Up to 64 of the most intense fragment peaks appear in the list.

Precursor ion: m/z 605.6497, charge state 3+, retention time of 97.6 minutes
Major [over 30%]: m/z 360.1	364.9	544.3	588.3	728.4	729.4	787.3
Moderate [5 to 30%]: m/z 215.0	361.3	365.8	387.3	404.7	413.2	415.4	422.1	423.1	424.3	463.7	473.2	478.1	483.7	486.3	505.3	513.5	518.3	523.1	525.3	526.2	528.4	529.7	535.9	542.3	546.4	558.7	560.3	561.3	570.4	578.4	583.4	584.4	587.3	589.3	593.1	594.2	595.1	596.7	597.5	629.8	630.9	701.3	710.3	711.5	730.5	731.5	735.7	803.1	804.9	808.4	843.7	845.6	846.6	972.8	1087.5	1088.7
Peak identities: y5 (560.3), y8++ (422.1), y11++ (594.2), y14++ (787.3), b10++ (593.1), y5-H2O (542.3), y7++ or b6++ (364.9), y10++ or b9++ (544.3), b6-H2O or y7-H2O (710.3), y7 or b6 (728.4), y15++ or y8 (843.7), b9 or y10 (1087.5)
Putative peptide: EIPAW[Dioxidation]VPFDPAAQITK
Estimated probability: 35%

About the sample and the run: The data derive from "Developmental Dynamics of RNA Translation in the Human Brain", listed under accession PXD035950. Taxon: Homo sapiens. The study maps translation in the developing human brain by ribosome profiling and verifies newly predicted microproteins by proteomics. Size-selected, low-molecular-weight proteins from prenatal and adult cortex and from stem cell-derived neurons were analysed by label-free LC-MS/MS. Recorded for this sample: material: neurons. Digest: trypsin. Acquired on LTQ Orbitrap Velos with CID. MS2 resolution: low (0.5 m/z tolerance).